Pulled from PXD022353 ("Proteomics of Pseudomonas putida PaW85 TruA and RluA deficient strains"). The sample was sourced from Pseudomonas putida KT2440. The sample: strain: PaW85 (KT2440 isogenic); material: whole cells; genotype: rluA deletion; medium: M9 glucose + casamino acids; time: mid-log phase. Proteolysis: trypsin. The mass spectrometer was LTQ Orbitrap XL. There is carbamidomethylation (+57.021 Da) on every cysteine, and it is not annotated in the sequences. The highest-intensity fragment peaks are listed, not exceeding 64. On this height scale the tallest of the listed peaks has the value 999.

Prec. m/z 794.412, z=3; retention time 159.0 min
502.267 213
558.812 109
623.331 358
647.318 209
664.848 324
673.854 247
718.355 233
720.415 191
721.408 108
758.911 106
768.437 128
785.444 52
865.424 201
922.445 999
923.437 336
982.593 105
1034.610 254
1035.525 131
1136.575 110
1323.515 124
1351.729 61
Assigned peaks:
* 647.318 = y7
* 718.355 = y8 +A
* 865.424 = y9 +F
* 922.445 = y10 +G
* 1035.525 = y11 +L
* 1136.575 = y12 +T
* 720.415 = b7
* 502.267 = b10++ +PDA
* 558.812 = b11++ +L
* 623.331 = b12++ +E
* 673.854 = b13++ +T
* 758.911 = b15++ +LG
* 664.848 = b13-H2O++
Match: KAIAQAHPDALETLGFAAGSMGPK
Confidence in the match: 90%
Next best: n/a
Chemical formula: C105H169N29O32S
Calculated mass: 2380.2209 Da
Bond coverage: 9 of 23
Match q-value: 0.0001
Source protein: Carbamate kinase (arcC, Q88P54)
Protein positions: 241-264
Taxon: Pseudomonas putida
Precursor neutral mass: 2380.214 Da
Residues the ladder does not order: K1-H7, P8-A10, A18-K24